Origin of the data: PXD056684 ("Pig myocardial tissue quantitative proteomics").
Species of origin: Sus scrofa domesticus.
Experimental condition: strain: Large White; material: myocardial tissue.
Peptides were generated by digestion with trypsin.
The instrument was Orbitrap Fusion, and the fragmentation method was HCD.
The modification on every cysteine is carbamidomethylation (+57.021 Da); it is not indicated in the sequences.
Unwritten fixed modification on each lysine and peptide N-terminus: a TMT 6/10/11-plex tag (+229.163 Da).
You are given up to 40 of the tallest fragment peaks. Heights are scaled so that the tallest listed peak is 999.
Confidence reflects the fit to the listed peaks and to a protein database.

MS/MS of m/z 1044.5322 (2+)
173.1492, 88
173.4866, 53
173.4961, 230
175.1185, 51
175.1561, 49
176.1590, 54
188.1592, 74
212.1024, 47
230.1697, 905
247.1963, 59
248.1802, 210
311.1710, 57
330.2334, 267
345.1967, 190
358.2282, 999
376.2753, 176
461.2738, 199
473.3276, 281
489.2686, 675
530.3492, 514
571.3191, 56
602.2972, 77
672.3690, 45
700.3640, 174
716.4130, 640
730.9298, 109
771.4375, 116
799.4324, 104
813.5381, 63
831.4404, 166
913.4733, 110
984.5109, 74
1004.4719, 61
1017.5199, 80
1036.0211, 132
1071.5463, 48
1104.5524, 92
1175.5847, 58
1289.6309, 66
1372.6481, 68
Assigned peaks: 376.2753 y1, 473.3276 y2, 530.3492 y3, 716.4130 y5, 831.4404 y6, 1017.5199 y7, 1104.5524 y8, 1175.5847 y9, 1289.6309 y10, 358.2282 b1, 489.2686 b2, 700.3640 b4, 799.4324 b5, 913.4733 b6, 984.5109 b7, 1071.5463 b8, 1372.6481 b10, 330.2334 a1, 461.2738 a2, 672.3690 a4, 771.4375 a5, 1036.0211 precursor-NH3(2+), 212.1024 int. PN, 311.1710 int. PNV, 230.1697 cleaved tag
Hits:
- QMPNVNASWDGEGPK (0.99)
Chemical formula: C85[13C]8H144N22[15N]2O28S; Intensity explained: 81%; Bond coverage: 12 of 14